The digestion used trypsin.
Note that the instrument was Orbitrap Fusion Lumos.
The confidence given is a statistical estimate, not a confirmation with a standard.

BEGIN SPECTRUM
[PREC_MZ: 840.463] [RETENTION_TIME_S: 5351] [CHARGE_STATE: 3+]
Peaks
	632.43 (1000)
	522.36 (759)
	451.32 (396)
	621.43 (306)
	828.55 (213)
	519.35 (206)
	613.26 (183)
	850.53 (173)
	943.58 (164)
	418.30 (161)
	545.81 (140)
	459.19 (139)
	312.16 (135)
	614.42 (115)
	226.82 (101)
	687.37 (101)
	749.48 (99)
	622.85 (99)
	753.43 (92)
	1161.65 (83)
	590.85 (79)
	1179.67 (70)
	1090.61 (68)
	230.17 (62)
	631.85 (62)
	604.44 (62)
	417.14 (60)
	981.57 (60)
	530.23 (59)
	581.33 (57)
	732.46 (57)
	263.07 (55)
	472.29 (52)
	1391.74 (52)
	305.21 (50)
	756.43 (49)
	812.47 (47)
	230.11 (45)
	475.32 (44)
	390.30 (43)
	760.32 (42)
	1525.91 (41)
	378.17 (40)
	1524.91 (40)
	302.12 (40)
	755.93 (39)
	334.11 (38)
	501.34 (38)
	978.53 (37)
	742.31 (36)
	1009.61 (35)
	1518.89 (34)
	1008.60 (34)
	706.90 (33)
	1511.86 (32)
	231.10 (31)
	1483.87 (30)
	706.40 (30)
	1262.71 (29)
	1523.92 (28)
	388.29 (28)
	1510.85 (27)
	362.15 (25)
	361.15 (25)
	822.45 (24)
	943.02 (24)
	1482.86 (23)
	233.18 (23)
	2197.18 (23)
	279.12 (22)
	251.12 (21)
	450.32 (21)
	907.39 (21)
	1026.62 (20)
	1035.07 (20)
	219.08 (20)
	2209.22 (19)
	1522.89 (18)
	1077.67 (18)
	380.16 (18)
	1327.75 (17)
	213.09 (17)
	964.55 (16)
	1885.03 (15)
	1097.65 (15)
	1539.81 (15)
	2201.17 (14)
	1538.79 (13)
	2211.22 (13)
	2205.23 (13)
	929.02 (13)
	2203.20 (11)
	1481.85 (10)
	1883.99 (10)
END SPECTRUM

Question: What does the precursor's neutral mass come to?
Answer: 2518.367 Da [(m/z − 1.00728) × 3].

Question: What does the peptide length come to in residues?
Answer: Its length is 17 residues.

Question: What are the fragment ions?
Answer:
451.32: y1
522.36: y2
621.43: y3
749.48: y4
850.53: y5
981.57: y6
418.30: b1
519.35: b2
632.43: b3
828.55: b5
943.58: b6
1090.61: b7
1161.65: b8
1262.71: b9
1391.74: b10
732.46: y4-17
964.55: y6-17
501.34: b2-18
614.42: b3-18
1026.62: b7-64
1097.65: b8-64
1327.75: b10-64
390.30: a1
604.44: a3
213.09: int TE-18
219.08: int M(+15.99)A
230.11: int TQ
231.10: int TE
251.12: int FM-28
263.07: int DM(+15.99)
279.12: int FM
312.16: int PVD
334.11: int DM(+15.99)A
361.15: int MTQ
362.15: int FMT-18
378.17: int TEF
380.16: int FMT
459.19: int PVDM(+15.99)
530.23: int PVDM(+15.99)A
305.21: intact tag

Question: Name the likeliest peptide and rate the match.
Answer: (+304.21)-LTIPVDM(+15.99)ATEFMTQVAK(+304.21) (confidence 99%)

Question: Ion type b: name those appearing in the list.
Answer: b1, b2, b3, b5, b6, b7, b8, b9 and b10.

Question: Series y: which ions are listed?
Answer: y1, y2, y3, y4, y5 and y6.

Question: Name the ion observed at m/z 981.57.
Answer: The ion y6 gives the peak at m/z 981.57; it corresponds to the last 6 residues (MTQVAK), charge 1+.

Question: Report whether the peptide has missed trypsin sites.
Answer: No, none.